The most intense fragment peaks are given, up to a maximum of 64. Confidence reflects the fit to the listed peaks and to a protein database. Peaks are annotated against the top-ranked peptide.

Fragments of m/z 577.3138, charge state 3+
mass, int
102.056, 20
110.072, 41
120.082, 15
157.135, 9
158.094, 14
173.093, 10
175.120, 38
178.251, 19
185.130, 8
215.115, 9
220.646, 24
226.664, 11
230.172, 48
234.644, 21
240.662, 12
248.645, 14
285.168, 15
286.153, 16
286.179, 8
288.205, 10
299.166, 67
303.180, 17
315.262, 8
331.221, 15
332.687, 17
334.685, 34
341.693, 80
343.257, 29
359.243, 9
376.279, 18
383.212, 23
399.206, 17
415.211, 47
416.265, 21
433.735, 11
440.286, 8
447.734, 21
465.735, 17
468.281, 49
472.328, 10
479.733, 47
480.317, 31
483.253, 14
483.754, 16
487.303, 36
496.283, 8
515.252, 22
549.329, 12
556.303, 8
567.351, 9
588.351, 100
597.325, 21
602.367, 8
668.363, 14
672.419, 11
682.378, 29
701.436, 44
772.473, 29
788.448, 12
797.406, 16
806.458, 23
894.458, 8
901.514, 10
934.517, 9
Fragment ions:
y1 175.120
y3 303.180
y4 416.265
y5 487.303
y6 588.351
y7 701.436
y8 772.473
y9 901.514
b1 343.257
b2 480.317
b2++ 240.662
b3 567.351
b4 682.378
b4++ 341.693
b5++ 415.211
b6++ 479.733
b7++ 515.252
y1-NH3 158.094
y2-NH3 215.115
y3-H2O 285.168
y3-NH3 286.153
b4-H2O++ 332.687
b6-CH4SO 894.458
a1 315.262
int(AI-CO) 157.135
int(TA) 173.093
int(AI) 185.130
int(AIT) 286.179
Imm-E 102.056
Imm-H 110.072
intact tag 230.172
Match: [TMT6plex]-LHSDM[Oxidation]EAITAIAGR [0.99]
Chemical formula: C70[13C]4H125N20[15N]O24S; Bond coverage: 12 of 13; Source protein: Nitroreductase (Dhaf_0115, B8FZA1); Species: Desulfitobacterium hafniense

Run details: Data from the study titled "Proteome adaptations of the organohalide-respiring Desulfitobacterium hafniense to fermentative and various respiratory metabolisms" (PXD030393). Source species: Desulfitobacterium hafniense DCB-2. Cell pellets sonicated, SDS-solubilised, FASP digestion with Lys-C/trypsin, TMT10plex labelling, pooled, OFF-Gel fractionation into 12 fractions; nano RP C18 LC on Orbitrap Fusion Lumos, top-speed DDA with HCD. The sample: strain: DCB-2; material: cells; extract: OFF-Gel peptide fraction; fraction: 05. The sample was digested using trypsin. MS2 spectra: HCD, acquired on Orbitrap Fusion Lumos.